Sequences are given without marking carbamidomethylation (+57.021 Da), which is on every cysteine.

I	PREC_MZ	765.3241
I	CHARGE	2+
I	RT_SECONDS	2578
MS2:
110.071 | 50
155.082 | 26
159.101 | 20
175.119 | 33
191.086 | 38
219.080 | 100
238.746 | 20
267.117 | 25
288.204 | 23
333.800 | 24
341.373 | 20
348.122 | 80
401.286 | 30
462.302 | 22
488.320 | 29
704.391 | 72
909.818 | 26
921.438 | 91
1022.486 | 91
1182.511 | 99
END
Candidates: {"M[Oxidation]AECTGCSESLLR": "99%"}
Mods: oxidation on M1 | Formula: C58H100N18O24S3 | Monoisotopic mass: 1528.6320 Da | Matched intensity: 78% | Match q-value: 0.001 | Measured neutral mass: 1528.634 Da | Peptide ends: one end was not made by the enzyme | Stretches of unproven order: M1-A2, G6-C7, S8-E9
Annotation: 155.08 b2-CH4SO, 175.12 y1, 191.09 a2, 219.08 b2, 288.20 y2, 348.12 b3, 401.29 y3, 488.32 y4, 704.39 y6, 921.44 y8, 1022.49 y9, 1182.51 y10

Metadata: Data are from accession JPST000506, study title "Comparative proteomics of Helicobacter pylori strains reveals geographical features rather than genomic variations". Conditions of this sample: organism: Helicobacter pylori. Proteins were cut into peptides with trypsin.